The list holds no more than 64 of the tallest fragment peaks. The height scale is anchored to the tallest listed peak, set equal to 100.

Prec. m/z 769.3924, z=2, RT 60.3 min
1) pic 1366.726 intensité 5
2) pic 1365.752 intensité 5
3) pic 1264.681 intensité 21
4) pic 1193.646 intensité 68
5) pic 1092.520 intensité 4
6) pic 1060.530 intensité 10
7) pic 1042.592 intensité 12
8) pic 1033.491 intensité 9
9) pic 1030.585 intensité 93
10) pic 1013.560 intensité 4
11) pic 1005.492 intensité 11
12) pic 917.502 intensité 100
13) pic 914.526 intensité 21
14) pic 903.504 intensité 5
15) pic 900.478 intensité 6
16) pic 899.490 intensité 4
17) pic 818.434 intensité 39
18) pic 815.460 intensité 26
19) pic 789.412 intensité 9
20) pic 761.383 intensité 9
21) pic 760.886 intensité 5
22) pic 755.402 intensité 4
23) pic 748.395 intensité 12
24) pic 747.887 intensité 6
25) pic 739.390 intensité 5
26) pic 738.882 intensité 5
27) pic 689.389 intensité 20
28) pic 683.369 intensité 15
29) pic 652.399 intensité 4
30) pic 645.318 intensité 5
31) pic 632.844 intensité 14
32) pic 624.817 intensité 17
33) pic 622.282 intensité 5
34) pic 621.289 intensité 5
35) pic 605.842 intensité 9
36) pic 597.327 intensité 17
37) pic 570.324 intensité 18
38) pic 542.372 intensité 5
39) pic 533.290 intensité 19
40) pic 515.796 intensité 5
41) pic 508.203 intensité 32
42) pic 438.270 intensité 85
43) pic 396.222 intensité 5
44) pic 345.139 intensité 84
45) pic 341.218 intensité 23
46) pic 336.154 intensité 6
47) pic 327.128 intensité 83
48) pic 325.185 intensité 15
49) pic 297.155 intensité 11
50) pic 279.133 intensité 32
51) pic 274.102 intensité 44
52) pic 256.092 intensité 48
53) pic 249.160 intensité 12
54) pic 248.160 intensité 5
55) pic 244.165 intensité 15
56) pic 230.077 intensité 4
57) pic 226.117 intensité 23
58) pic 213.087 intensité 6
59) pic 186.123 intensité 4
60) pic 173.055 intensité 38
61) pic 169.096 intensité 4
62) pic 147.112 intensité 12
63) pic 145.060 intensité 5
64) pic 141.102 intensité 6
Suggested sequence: [Carbamyl]-ETAYIVERPSTTK
Confidence: 0.90
Not ruled out: none
Molecular formula: C66H108N18O24; Calculated monoisotopic mass: 1536.7784 Da; Precursor mass error: -5.3 ppm; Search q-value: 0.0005; Order not shown by the fragments: P9-T11
Annotated peaks:
917.50 → y8
1030.59 → y9
345.14 → b3
327.13 → b3-H2O
1193.65 → y10
256.09 → b2-H2O
274.10 → b2
818.43 → y7
173.06 → b1
508.20 → b4
1264.68 → y11
689.39 → y6
533.29 → y5
597.33 → y10++
683.37 → y12++
632.84 → y11++
147.11 → y1
1005.49 → b8
761.38 → parent-NH3++ 13C
900.48 → y8-NH3
336.15 → TAY internal
760.89 → parent-NH3++
621.29 → b5
515.80 → y9++
145.06 → a1
248.16 → y2
1013.56 → y9-NH3
899.49 → y8-H2O

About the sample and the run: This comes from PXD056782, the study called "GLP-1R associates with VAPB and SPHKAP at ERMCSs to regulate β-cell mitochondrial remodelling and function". The analysed material came from Rattus norvegicus. Sample conditions: material: beta cell line (insulinoma cells); extract: anti-FLAG co-immunoprecipitate, on-bead tryptic digest. Digest: trypsin. The spectra come from Q Exactive, and fragmentation was by HCD.